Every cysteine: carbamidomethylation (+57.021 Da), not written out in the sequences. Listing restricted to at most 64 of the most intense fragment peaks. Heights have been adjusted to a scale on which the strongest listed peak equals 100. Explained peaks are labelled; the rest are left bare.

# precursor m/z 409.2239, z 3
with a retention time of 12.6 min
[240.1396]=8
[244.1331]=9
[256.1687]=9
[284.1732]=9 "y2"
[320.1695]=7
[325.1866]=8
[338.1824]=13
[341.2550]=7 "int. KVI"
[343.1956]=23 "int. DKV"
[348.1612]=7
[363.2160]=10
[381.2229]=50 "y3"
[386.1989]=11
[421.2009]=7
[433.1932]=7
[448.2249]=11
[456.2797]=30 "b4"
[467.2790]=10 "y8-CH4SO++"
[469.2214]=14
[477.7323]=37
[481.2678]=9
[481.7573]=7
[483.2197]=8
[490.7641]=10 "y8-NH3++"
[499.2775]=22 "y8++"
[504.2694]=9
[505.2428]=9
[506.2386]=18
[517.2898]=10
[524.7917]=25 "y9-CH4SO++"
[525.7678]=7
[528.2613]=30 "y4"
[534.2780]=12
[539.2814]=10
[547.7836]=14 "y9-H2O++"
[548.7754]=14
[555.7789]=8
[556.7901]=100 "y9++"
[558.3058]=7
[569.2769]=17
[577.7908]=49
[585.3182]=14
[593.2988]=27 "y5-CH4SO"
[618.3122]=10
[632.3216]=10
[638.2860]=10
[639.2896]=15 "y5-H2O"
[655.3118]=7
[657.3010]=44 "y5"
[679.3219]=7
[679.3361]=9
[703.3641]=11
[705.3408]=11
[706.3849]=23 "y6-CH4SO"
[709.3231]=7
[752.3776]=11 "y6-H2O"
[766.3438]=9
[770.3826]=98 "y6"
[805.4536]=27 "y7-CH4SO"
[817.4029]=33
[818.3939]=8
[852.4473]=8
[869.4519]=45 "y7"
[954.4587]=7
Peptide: IDKVIEM(ox)PHK
Match confidence: 0.99
Alternative assignments: none found
Modifications: oxidation on M7
Elemental formula: C54H92N14O16S
Precursor mass error: -3.1 ppm
Explained intensity: 55%
Stretches of unproven order: H9-K10
Probably mixed in: ASLHNADQIEK, charge 3, m/z 409.21; its peaks: 632.3216 = y5, 703.3641 = y6, 709.3231 = b7, 817.4029 = y7, 954.4587 = y8

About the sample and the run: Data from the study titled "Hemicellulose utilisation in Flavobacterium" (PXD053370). Sample source (organism): Flavobacterium sp. F52. Experimental condition: strain: DSM2064 (UW101); material: whole cells; medium: minimal A medium with glucose. Digestion was done with trypsin. Spectra were acquired on Orbitrap Fusion.